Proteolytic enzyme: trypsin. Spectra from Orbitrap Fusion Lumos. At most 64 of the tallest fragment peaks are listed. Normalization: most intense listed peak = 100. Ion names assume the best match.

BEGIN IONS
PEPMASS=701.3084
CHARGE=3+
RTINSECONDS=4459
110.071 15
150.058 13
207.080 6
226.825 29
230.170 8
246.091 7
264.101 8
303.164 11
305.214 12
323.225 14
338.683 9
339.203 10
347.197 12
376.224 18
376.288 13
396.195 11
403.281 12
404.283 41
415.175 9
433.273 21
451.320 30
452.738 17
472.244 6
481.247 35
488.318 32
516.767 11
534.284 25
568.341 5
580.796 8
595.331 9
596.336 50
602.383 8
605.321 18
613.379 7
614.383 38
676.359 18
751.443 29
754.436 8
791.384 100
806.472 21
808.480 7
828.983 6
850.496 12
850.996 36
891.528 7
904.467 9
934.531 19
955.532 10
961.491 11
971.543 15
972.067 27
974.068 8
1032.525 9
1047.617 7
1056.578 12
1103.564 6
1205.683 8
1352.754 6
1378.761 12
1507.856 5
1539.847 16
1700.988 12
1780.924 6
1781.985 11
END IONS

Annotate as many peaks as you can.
[(150.058, "y1"), (207.080, "y2"), (246.091, "y3-H2O"), (264.101, "y3"), (305.214, "cleaved tag"), (534.284, "b2"), (605.321, "b3"), (676.359, "b4"), (791.384, "b5"), (904.467, "b6"), (961.491, "b7"), (1032.525, "b8"), (1103.564, "b9")]

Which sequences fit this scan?
1. [TMTpro]-NDAADLGAAGGMGGMGGMGGM (confidence 0.99)

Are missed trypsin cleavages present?
Zero missed sites.

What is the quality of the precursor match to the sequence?
Theoretical m/z = 701.3080, thus error = +0.6 ppm.

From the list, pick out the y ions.
y1, y2 and y3.